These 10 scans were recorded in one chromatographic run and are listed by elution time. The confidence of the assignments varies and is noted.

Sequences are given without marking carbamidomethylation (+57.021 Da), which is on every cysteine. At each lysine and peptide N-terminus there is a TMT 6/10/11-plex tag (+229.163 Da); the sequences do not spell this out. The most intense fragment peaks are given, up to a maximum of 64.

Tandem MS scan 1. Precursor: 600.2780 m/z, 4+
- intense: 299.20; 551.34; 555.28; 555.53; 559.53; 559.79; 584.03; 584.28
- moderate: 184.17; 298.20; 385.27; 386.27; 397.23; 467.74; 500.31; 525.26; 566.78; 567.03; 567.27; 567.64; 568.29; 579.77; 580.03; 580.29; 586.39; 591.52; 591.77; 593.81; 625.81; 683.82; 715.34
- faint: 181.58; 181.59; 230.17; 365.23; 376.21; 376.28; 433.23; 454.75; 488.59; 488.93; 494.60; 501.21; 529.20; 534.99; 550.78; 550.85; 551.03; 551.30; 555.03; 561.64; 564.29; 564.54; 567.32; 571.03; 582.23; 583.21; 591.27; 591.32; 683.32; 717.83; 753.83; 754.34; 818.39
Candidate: RHNNNS(+79.97)DNNNDRNM(+15.99)K as its M+1 isotope (confidence 0.99)
PTMs: phosphorylation on S6 and oxidation on M14
Species: Plasmodium falciparum
Fragment annotation:
intact tag 230.17
y4-CH4SO^2+ 365.23
b4^2+ 376.21
y1 376.28
b1 386.27
y4^2+ 397.23
b5^2+ 433.23
y5^2+ 454.75
b6-H3PO4^2+ 467.74
b7-H3PO4^2+ 525.26
y7-H2O^2+ 559.79
prec-CH4SO^4+ 584.03
prec-CH4SO^4+ 13C 584.28
y8-CH4SO^2+ 593.81
y8^2+ 625.81
y9^2+ 683.32
y9^2+ 13C 683.82
y10-H3PO4^2+ 717.83
b11-H3PO4^2+ 753.83
b11-H3PO4^2+ 13C 754.34

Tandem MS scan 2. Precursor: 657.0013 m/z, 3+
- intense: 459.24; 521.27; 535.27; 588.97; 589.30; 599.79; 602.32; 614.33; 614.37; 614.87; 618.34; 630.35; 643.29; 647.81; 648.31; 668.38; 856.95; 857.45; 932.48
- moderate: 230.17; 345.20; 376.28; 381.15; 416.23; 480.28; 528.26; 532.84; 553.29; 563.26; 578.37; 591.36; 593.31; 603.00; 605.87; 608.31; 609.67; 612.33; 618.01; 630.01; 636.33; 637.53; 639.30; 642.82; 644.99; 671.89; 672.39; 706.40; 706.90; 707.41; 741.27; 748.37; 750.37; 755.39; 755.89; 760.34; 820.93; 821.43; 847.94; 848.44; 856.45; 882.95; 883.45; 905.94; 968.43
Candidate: NDS(+79.97)DYKETTK as its M+1 isotope (confidence 0.99)
PTMs: phosphorylation on S3
Species: Plasmodium falciparum
Fragment annotation:
intact tag 230.17
y1 376.28
b2 459.24
b3-H3PO4 528.26
y5^2+ 532.84
y3 578.37
y6^2+ 614.37
y6^2+ 13C 614.87
b4-H3PO4 643.29
y7^2+ 671.89
y7^2+ 13C 672.39
y8-H3PO4^2+ 706.40
y8-H3PO4^2+ 13C 706.90
y4 707.41
b4 741.27
y8^2+ 755.39
y8^2+ 13C 755.89

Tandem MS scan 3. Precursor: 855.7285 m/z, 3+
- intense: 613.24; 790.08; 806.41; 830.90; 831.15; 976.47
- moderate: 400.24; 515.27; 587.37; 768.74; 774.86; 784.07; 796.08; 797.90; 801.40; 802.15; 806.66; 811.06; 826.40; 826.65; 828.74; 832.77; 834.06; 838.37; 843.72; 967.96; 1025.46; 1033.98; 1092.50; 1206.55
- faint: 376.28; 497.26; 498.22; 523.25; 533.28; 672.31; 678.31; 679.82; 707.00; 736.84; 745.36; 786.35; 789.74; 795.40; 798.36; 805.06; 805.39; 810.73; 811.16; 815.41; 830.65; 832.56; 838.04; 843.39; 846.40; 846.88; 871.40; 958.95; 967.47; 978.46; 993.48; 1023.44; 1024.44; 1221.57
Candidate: ST(+79.97)DPIGINNHNNNNNLSSSSR as its M+1 isotope (confidence 0.45) / S(+79.97)TDPIGINNHNNNNNLSSSSR as its M+1 isotope (confidence 0.45)
Localization is not certain.
Species: Plasmodium falciparum
Fragment annotation, taking the likeliest candidate:
b2-H3PO4 400.24
b2 498.22
b3-H3PO4 515.27
y5 523.25
b3 613.24
y12^2+ 672.31
b10^2+ 679.82
b11^2+ 736.84
y14^2+ 786.35
y16^2+ 871.40
y18-H2O^2+ 967.47
y18-NH3^2+ 967.96
y18^2+ 976.47
y9 978.46
b7 993.48
y19-NH3^2+ 1025.46
y19^2+ 1033.98
y10 1092.50
y11 1206.55
b9 1221.57

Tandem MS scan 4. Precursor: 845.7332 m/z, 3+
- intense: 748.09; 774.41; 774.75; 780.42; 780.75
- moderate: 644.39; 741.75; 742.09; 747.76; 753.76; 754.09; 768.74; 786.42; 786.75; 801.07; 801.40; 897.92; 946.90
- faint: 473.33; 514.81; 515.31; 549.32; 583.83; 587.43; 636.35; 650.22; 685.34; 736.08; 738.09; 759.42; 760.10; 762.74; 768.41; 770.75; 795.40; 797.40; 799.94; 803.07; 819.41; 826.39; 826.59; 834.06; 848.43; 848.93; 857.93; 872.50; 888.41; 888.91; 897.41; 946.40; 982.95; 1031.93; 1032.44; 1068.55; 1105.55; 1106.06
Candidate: KS(+79.97)STGS(+79.97)SSS(+79.97)RLDGNPK (confidence 0.15) / KSS(+79.97)TGS(+79.97)SSS(+79.97)RLDGNPK (confidence 0.15) / KS(+79.97)S(+79.97)TGSSSS(+79.97)RLDGNPK (confidence 0.10) / KSST(+79.97)GS(+79.97)SSS(+79.97)RLDGNPK (confidence 0.05)
Localization is not certain.
Fragment annotation, taking the likeliest candidate:
y2 473.33
y7^2+ 514.81
y7^2+ 13C 515.31
y8-H3PO4^2+ 549.32
b1 587.43
y10-H3PO4^2+ 636.35
y4 644.39
y10^2+ 685.34
y5 759.42
y6 872.50
b12-H3PO4^2+ 897.41
b12-H3PO4^2+ 13C 897.92
b12^2+ 946.40
b12^2+ 13C 946.90
b14-H3PO4^2+ 982.95
b14^2+ 1031.93
b14^2+ 13C 1032.44
b6-H3PO4 1068.55

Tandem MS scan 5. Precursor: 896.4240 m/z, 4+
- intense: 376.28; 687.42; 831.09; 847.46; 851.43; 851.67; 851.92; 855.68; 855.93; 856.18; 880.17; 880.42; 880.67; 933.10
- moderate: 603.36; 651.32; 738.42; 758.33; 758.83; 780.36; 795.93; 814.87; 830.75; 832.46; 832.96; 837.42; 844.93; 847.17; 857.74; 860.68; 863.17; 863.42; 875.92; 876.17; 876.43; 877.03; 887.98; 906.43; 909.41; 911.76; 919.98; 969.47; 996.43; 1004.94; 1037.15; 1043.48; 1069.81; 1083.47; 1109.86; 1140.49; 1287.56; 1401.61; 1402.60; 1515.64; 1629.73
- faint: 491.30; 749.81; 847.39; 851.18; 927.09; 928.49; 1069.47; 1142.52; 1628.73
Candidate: EYEEESSGFNNIQHDNTM(+15.99)KS(+79.97)PVDK as its M+1 isotope (confidence 0.95)
PTMs: oxidation on M18 and phosphorylation on S20
Species: Plasmodium falciparum
Fragment annotation:
y1 376.28
y2 491.30
b3 651.32
y4 687.42
y9-H3PO4^2+ 738.42
b4 780.36
y10-H3PO4^2+ 795.93
y10^2+ 844.93
prec-CH4SO^4+ 880.17
prec-CH4SO^4+ 13C 880.42
prec-CH4SO^4+ 13C2 880.67
b5 909.41
y12-H3PO4^2+ 928.49
b6 996.43
b15^2+ 1004.94
b23^3+ 1069.47
b23^3+ 13C 1069.81
b7 1083.47
b8 1140.49
b9 1287.56
b10 1401.61
b11 1515.64
b12 1628.73
b12 13C 1629.73

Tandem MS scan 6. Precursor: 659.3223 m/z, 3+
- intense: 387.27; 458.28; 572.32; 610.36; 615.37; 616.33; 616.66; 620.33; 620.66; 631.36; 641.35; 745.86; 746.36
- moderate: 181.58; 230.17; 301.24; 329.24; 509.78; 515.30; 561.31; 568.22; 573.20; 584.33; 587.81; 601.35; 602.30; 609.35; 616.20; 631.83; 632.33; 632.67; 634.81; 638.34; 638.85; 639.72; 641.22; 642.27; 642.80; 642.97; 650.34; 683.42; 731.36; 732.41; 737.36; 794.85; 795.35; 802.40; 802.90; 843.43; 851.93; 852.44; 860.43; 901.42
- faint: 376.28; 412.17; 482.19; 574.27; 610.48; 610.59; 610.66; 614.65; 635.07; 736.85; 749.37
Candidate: ENEFLRSS(+79.97)SNDLVR as its M+1 isotope (confidence 0.50) / ENEFLRS(+79.97)SSNDLVR as its M+1 isotope (confidence 0.25) / ENEFLRSSS(+79.97)NDLVR as its M+1 isotope (confidence 0.10)
Localization is not certain.
Species: Plasmodium falciparum
Fragment annotation, taking the likeliest candidate:
intact tag 230.17
y3 387.27
b6^2+ 509.78
b8-H3PO4^2+ 587.81
b3 602.30
y11-H3PO4^2+ 638.34
y11-H3PO4^2+ 13C 638.85
b4-H2O 731.36
b11-H3PO4^2+ 745.86
b11-H3PO4^2+ 13C 746.36
b4 749.37
b11^2+ 794.85
b11^2+ 13C 795.35
b12-H3PO4^2+ 802.40
b12-H3PO4^2+ 13C 802.90
b13-H3PO4^2+ 851.93
b13-H3PO4^2+ 13C 852.44

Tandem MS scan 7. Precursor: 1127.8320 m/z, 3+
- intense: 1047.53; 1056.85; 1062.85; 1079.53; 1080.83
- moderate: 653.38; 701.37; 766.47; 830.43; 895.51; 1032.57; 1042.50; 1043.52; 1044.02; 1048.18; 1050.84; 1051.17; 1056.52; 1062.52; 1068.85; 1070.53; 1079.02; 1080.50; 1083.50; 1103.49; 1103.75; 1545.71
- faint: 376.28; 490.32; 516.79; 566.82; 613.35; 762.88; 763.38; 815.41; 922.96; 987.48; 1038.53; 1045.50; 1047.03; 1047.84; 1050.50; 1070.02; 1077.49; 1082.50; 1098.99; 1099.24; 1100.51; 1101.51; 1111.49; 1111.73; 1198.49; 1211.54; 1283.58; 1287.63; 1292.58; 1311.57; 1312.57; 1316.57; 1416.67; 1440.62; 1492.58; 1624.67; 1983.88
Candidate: INEN(+0.98)NT(+79.97)SDIES(+79.97)DNGEVEVHEIYNK (confidence 0.55) / IN(+0.98)ENNT(+79.97)SDIES(+79.97)DNGEVEVHEIYNK (confidence 0.35)
Species: Plasmodium falciparum
Fragment annotation, taking the likeliest candidate:
y1 376.28
y2 490.32
y6^2+ 516.79
y3 653.38
b4 701.37
y4 766.47
b5 815.41
y12^2+ 830.43
y5 895.51
y6 1032.57
y16-H3PO4^2+ 1043.52
y16-H3PO4^2+ 13C 1044.02
y16-H2O^2+ 1083.50
b8-H3PO4 1100.51
b8-H3PO4 13C 1101.51
b8 1198.49
a9 1283.58
b9 1311.57
b9 13C 1312.57
b10 1440.62
b12-H3PO4 1624.67

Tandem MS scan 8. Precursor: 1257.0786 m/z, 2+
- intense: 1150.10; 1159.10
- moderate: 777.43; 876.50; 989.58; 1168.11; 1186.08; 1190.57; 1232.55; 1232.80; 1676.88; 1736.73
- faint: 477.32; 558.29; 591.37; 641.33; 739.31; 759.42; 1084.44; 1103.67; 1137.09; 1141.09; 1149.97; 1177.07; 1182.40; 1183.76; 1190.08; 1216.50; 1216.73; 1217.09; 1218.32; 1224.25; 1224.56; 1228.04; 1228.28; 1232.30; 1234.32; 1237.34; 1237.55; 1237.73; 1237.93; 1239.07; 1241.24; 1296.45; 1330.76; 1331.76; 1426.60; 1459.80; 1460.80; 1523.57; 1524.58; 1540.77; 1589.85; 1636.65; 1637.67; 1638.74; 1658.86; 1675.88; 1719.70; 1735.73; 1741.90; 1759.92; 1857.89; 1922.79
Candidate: MNT(+79.97)T(+79.97)SEENNILVGENTK as its M+1 isotope (confidence 0.85) / MNT(+79.97)TS(+79.97)EENNILVGENTK as its M+1 isotope (confidence 0.10)
Localization is not certain.
PTMs: phosphorylation on T3 and phosphorylation on T4
Species: Plasmodium falciparum
Fragment annotation, taking the likeliest candidate:
y2 477.32
b3-H3PO4 558.29
y3 591.37
b4-H3PO4 739.31
y5-H2O 759.42
y5 777.43
y6 876.50
y7 989.58
b7 1182.40
b8 1296.45
y10 1330.76
y10 13C 1331.76
y11 1459.80
y11 13C 1460.80
b10 1523.57
b10 13C 1524.58
b11 1636.65
y13 1675.88
y13 13C 1676.88
b12 1735.73
b12 13C 1736.73

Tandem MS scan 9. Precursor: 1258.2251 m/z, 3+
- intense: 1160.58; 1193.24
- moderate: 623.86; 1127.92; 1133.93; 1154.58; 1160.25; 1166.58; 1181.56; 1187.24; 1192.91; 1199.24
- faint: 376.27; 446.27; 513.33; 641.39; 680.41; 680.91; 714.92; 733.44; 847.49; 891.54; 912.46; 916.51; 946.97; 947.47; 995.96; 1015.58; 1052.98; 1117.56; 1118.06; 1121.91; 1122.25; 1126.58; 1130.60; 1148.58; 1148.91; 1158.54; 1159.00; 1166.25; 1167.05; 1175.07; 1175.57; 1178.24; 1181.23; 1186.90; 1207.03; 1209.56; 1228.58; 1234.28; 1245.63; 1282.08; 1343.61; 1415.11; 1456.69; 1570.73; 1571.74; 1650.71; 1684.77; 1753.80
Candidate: INYINS(+79.97)VDDINNS(+79.97)S(+79.97)NNS(+79.97)INIQHIQHK (confidence 0.90)
PTMs: phosphorylation on S6, phosphorylation on S13, phosphorylation on S14 and phosphorylation on S17
Species: Plasmodium falciparum
Fragment annotation:
y1 376.27
y5^2+ 446.27
y2 513.33
y8^2+ 623.86
y3 641.39
y9^2+ 680.41
y9^2+ 13C 680.91
y10-H3PO4^2+ 714.92
b4 733.44
b5 847.49
y5 891.54
y13-H3PO4^2+ 912.46
b6-H3PO4 916.51
y14-H3PO4^2+ 995.96
b7-H3PO4 1015.58
y15-H3PO4^2+ 1052.98
b8-H3PO4 1130.60
y16^2+ 1159.00
b8 1228.58
b9-H3PO4 1245.63
b9 1343.61
b10 1456.69
b11 1570.73
b11 13C 1571.74
b12 1684.77
b13-H3PO4 1753.80

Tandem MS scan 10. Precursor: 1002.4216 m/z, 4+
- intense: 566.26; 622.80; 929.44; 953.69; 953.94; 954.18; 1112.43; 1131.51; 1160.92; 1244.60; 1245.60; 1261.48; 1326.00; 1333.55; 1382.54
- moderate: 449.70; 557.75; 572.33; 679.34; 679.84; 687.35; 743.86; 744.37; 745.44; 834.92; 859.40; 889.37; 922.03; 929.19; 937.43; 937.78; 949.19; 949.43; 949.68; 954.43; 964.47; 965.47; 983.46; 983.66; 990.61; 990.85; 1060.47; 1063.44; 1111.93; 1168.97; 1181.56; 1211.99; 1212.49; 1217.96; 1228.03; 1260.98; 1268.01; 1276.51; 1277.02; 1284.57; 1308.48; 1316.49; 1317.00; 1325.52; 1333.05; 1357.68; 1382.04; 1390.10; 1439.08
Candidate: DNLDGDSNAIIESINEVM(+15.99)NAEDAS(+79.97)S(+79.97)VS(+79.97)ERRDR (confidence 0.75)
Fragment annotation:
y6^2+ 449.70
b3 572.33
b4 687.35
b5 744.37
b6 859.40
b8 1060.47
y18-H3PO4^2+ 1111.93
y18-H3PO4^2+ 13C 1112.43
b9 1131.51
y18^2+ 1160.92
y20-H3PO4^2+ 1211.99
y20-H3PO4^2+ 13C 1212.49
b10 1244.60
b10 13C 1245.60
y20^2+ 1260.98
y20^2+ 13C 1261.48
y21-H3PO4^2+ 1276.51
y21-H3PO4^2+ 13C 1277.02
y21-H2O^2+ 1316.49
y21-NH3^2+ 1317.00
y22-H3PO4^2+ 1333.05
y22-H3PO4^2+ 13C 1333.55
b11 1357.68
y22^2+ 1382.04
y22^2+ 13C 1382.54

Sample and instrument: The sample was taken from Plasmodium falciparum 3D7. The sample: strain: 3D7 DiCre PP7-HA:loxP; material: schizonts (saponin-lysed parasite pellet); medium: RPMI 1640 with Albumax II in human erythrocytes; extract: SMOAC phosphopeptide enrichment, basic reversed-phase fractionation; tmt channels: vehicle (DMSO) vs rapamycin-induced PP7 disruption, 5 each; fraction: fraction 4. Cleaved with trypsin. These are CID spectra acquired on Orbitrap Eclipse.